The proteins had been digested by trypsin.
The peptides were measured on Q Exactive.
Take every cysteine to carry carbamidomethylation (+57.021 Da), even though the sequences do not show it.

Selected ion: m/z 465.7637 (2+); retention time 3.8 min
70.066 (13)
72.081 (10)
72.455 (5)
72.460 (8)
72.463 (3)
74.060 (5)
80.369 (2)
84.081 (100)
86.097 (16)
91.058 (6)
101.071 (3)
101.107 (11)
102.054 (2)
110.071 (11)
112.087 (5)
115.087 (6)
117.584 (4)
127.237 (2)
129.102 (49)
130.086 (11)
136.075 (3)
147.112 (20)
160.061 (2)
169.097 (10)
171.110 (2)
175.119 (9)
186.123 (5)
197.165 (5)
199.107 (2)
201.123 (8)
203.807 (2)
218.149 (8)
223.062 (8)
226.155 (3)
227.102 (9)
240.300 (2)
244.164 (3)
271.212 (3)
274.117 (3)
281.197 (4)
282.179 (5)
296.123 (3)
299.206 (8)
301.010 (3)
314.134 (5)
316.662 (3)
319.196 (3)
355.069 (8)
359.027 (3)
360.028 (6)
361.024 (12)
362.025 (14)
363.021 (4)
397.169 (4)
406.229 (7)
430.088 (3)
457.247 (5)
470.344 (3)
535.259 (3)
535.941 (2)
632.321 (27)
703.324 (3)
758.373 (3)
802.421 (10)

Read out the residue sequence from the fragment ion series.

Charge 2+ and m/z 465.7637 put the neutral mass of the precursor at 929.513 Da.

The y series is read from the C-terminus and starts from water plus a proton (19.018):
y1 147.112: +128.094 = K
y2 218.149: +71.037 = A
y3 319.196: +101.047 = T
y4 406.229: +87.033 = S
y5 535.259: +129.030 = E
y6 632.321: +97.062 = P
y8 802.421: +170.100 = a gap that may be A + V, or G + L/I (this step gives no order)
Subtract the last y ion from the whole peptide (MH+): 128.10 = K

For the b series, read from the N-terminus and start from a proton (1.007):
b2 186.123: +185.116 = a gap that may be G + K (this step gives no order)
b3 299.206: +113.083 = L/I

b 186.123 plus y 802.421 differs from the neutral mass plus two protons by 57.02 = G

Assigned peptide KGLPESTAK, theoretical mass 929.518 Da. The ladders do not distinguish L from I.

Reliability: very strong, 99%
Fragment matches:
imm P	70.066
imm T	74.060
imm K-NH3	84.081
imm L/I	86.097
a1+	101.107
imm E	102.054
y1-H2O+	129.102
y1-NH3+	130.086
y1+	147.112
b2-NH3+	169.097
b2+	186.123
y2-NH3+	201.123
y2+	218.149
a3+	271.212
b3-H2O+	281.197
b3-NH3+	282.179
int PES-H2O	296.123
b3+	299.206
int PES	314.134
y6++	316.662
y3+	319.196
y4+	406.229
precursor-NH3++	457.247
y5+	535.259
y6+	632.321
y8+	802.421